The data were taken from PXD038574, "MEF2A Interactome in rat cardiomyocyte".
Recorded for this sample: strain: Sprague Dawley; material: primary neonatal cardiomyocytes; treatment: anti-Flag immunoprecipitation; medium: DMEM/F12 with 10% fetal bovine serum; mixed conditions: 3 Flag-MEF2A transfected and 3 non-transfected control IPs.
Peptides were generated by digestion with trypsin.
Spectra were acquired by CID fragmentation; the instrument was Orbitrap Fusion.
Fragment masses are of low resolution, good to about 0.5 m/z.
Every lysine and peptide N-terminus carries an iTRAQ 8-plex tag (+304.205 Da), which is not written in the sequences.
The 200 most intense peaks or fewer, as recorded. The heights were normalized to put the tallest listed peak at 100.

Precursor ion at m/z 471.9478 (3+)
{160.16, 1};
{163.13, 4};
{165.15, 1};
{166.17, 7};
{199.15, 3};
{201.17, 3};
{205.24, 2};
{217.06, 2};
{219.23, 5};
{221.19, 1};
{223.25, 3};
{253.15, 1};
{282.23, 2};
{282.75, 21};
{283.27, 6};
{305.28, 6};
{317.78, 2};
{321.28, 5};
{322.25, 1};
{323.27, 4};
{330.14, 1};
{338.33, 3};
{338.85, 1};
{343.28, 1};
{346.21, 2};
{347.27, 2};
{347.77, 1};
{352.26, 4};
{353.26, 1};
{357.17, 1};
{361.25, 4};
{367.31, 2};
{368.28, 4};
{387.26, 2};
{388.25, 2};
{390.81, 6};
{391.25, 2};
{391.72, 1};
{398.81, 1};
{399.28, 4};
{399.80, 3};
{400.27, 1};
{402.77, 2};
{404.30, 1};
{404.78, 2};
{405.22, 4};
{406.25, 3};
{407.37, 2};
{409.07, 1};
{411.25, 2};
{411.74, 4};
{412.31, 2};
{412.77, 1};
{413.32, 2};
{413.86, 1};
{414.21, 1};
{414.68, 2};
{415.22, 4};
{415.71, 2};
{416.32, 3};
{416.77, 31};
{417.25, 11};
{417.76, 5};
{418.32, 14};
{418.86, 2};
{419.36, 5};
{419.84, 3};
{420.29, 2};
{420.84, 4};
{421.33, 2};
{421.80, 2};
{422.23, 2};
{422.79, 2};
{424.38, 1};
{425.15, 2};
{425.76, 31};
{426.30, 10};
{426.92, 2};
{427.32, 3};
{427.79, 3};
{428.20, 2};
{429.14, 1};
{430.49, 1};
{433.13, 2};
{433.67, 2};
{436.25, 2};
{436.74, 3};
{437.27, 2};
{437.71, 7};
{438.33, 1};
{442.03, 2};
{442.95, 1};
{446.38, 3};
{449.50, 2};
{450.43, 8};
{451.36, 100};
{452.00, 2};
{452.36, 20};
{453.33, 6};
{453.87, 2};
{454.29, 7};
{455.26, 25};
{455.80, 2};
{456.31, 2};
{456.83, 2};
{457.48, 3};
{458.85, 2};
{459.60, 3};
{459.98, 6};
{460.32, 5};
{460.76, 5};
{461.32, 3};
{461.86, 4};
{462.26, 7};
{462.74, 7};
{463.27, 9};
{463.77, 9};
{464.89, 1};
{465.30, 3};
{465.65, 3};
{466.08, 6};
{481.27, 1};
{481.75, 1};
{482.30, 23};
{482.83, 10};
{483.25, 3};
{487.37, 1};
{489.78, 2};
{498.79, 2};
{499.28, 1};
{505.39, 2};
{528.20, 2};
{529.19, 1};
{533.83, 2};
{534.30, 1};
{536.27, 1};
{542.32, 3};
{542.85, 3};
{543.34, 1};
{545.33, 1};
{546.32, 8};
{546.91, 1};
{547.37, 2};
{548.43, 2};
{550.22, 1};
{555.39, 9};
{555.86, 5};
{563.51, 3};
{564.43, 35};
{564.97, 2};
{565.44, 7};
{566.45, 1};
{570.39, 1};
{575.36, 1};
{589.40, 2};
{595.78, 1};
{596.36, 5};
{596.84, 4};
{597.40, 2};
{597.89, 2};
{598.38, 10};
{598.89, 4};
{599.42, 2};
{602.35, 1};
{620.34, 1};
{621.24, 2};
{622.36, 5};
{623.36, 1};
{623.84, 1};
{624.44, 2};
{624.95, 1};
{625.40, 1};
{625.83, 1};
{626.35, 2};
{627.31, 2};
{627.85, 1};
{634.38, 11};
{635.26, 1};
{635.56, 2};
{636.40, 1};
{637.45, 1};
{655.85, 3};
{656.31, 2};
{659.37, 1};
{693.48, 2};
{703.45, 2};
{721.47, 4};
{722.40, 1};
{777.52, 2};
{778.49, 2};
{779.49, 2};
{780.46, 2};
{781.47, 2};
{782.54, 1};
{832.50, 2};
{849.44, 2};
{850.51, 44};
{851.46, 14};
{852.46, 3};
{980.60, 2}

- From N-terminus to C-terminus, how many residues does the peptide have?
  It contains 7 residues.

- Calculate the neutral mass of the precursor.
  Evaluating 3 × (m/z − 1.00728) gives 1412.822 Da.

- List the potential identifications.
  LSESELK, probability 0.98

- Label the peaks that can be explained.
  451.36,y1 +K
564.43,y2 +L
282.75,y2²⁺
693.48,y3 +E
780.46,y4 +S
455.26,y5²⁺ +E
418.32,b1 +L
634.38,b3 +SE
721.47,b4 +S
850.51,b5 +E
425.76,b5²⁺
482.30,b6²⁺ +L
416.77,b5-H2O²⁺
635.26,b3+i
722.40,b4+i
851.46,b5+i